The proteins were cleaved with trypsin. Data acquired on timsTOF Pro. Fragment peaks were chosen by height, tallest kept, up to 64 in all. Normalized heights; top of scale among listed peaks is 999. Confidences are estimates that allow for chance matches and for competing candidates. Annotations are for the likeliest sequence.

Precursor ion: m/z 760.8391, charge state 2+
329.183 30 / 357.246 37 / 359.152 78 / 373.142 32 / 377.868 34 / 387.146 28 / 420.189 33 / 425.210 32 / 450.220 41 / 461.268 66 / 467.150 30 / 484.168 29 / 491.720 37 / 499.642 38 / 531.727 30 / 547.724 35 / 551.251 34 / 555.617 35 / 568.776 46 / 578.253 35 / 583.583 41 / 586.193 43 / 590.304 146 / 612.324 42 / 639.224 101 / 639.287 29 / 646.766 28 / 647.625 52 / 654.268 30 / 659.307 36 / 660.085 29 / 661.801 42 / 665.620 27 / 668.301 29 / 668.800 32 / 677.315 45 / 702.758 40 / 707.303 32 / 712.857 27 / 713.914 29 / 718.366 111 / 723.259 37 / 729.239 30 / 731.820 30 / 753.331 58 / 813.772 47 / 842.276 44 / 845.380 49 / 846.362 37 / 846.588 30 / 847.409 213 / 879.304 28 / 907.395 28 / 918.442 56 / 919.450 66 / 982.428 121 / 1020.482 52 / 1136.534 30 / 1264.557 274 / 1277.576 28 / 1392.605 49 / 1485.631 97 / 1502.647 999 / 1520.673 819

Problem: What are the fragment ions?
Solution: 461.27 y4 | 484.17 b4-H2O | 586.19 b5-NH3 | 590.30 y5 | 639.29 y11 2+ | 718.37 y6 | 847.41 y7 | 918.44 y8 | 1277.58 y11 | 1392.61 y12

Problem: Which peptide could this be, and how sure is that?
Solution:
* QDEETAEQESNLK [very strong]

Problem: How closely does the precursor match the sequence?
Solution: Calculation gives m/z 760.8392, hence an error of -0.1 ppm.

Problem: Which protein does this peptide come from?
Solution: SR-related CTD associated factor 11 (SCAF11, F1N2H2), residues 1170 to 1182.

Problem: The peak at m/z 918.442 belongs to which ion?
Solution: Identity of m/z 918.442: y8 - the last 8 residues (AEQESNLK), charge 1+.